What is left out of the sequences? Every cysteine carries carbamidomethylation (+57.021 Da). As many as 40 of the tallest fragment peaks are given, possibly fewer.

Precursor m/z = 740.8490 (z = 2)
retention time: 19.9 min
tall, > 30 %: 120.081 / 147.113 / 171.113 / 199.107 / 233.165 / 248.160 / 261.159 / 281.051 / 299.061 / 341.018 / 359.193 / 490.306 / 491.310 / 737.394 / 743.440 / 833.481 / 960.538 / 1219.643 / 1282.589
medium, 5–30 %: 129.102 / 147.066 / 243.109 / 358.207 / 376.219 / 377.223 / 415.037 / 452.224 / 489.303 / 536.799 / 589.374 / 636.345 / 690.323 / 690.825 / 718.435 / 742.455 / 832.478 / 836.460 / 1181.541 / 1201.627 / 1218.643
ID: TPTDDDVTAIYNR
Confidence: confident
Runners-up: none
Chemical formula: C62H97N17O25 | Calculated monoisotopic mass: 1479.6842 Da | Cleavages seen: 7 of 12 | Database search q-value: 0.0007 | Order taken from the database: A9-I10, Y11-R13
Explained peaks:
y3	452.224
y5	636.345
y6	737.394
y7	836.460
y10	1181.541
y11	1282.589
y12++	690.323
b2	199.107
a2	171.113
y12++ M+1	690.825

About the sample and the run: Experimental condition: material: biological traces on historical clothing; extract: SDS-PAGE single band, trypsin digest. Digest: trypsin. Instrument for these spectra: Orbitrap Astral.